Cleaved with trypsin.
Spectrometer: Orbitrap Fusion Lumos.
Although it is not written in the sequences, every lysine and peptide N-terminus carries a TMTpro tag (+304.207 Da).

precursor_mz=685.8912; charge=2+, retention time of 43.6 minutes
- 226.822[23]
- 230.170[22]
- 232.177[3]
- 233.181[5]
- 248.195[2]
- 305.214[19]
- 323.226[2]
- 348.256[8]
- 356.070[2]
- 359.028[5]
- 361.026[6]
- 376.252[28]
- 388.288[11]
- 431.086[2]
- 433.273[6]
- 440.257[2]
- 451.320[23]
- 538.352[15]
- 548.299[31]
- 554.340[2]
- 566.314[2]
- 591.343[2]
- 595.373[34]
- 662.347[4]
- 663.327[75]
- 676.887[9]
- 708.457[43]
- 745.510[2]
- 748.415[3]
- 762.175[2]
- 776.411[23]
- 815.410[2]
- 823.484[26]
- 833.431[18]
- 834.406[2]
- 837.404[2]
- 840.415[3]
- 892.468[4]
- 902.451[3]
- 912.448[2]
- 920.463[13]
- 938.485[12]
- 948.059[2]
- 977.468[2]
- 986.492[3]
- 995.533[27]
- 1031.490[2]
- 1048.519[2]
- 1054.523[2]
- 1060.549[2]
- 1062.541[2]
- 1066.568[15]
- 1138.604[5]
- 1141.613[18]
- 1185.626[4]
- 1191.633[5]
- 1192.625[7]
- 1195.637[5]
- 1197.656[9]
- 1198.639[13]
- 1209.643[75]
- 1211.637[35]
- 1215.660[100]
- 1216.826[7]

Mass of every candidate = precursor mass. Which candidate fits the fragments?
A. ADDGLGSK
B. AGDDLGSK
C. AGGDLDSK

Option B. Matched b and y ions per candidate: 10 for A, 13 for B and 7 for C.

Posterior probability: 0.99
Peak annotations: tag ion (305.214), a1 (348.256), b1 (376.252), b2 (433.273), y1 (451.320), y2 (538.352), b3 (548.299), y3 (595.373), b4 (663.327), prec-H2O++ (676.887), y4 (708.457), a5 (748.415), b5 (776.411), y5 (823.484), b6 (833.431), a7 (892.468), b7-H2O (902.451), b7 (920.463), y7 (995.533)